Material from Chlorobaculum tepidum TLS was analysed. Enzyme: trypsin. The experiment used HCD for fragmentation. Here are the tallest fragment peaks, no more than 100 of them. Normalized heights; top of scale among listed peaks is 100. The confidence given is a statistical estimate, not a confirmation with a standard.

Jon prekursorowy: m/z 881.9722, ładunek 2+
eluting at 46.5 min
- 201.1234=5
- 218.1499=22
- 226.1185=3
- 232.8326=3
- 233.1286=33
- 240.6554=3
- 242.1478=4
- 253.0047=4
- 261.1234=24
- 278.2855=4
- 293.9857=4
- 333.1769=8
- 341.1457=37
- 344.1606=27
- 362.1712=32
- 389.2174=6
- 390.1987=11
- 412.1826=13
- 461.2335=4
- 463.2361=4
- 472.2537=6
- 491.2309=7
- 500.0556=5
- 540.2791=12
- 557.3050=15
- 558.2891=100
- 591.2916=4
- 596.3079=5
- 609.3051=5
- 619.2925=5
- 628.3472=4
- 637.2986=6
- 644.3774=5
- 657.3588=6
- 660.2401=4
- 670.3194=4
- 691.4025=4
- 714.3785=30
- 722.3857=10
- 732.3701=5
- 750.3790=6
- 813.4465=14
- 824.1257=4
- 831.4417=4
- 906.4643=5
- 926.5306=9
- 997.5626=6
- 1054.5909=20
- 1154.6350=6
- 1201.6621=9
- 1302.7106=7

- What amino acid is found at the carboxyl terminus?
  Lysine, symbol K.

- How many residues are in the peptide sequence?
  The peptide is 18 residues long.

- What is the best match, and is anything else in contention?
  {"VTPYTFGALVGVPAGN(deam)AK": 0.99}

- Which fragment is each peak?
  218.1499 is y2, 333.1769 is y3, 390.1987 is y4, 558.2891 is y6, 657.3588 is y7, 714.3785 is y8, 813.4465 is y9, 926.5306 is y10, 997.5626 is y11, 1054.5909 is y12, 1201.6621 is y13, 201.1234 is b2, 1302.7106 is b13, 226.1185 is internal PAG, 233.1286 is internal PY-CO, 242.1478 is internal GAL, 261.1234 is internal PY, 341.1457 is internal PAGN(deam), 344.1606 is internal TPY-H2O, 362.1712 is internal TPY, 389.2174 is internal FGAL, 412.1826 is internal PAGN(deam)A, 637.2986 is internal PYTFGA

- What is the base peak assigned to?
  That peak, m/z 558.2891, is y6: the last 6 residues (PAGNAK), charge 1+.

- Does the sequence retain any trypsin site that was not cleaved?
  Zero missed sites.

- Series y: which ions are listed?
  y2, y3, y4, y6, y7, y8, y9, y10, y11, y12 and y13.